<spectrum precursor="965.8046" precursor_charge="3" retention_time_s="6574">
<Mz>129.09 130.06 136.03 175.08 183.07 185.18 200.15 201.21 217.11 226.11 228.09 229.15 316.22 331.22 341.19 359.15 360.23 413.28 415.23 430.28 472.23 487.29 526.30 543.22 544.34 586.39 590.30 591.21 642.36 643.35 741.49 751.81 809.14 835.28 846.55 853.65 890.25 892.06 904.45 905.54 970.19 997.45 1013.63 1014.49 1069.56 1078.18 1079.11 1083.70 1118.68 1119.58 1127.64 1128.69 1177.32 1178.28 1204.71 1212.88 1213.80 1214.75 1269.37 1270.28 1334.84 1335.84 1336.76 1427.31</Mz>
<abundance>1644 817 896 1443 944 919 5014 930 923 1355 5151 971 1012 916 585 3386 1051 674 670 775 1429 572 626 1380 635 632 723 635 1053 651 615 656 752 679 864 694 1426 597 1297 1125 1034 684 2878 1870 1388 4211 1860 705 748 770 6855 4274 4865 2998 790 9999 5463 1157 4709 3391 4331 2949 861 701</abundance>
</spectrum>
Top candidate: NIMIAVVESMINKFEEDETRNQER [fairly confident]
Modified residues: none; Formula: C121H199N35O43S2; Mass error: +0.6 ppm; Matched intensity: 58%; Bonds covered: 11 of 23; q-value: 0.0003; Species: Homo sapiens; Observed mass: 2894.392 Da
Ion assignments: 175.08 is y1, 200.15 is a2, 217.11 is y3^2+, 228.09 is b2, 331.22 is a3, 341.19 is b3-H2O, 359.15 is b3, 360.23 is b3 13C, 415.23 is y3-NH3, 472.23 is b4, 526.30 is b5-NH3, 543.22 is b5, 544.34 is b5 13C, 642.36 is b6, 741.49 is b7, 846.55 is y21^3+, 890.25 is y22^3+, 904.45 is y14^2+, 970.19 is y15^2+, 1013.63 is y16^2+, 1078.18 is y17^2+, 1118.68 is y18-H2O^2+, 1127.64 is y18^2+, 1177.32 is y19^2+, 1212.88 is y20^2+, 1269.37 is y21^2+, 1334.84 is y22^2+

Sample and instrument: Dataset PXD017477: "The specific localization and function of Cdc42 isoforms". Organism of origin: Homo sapiens. Experimental condition: strain: HEK; material: cell lysate; extract: GFP-Trap immunoprecipitation, on-bead trypsin/LysC digest; time: 2 days after transfection. The proteins underwent trypsin digestion. Tandem mass spectra were obtained on Orbitrap Fusion by means of HCD fragmentation. Expect fragment mass errors of up to 0.5 m/z.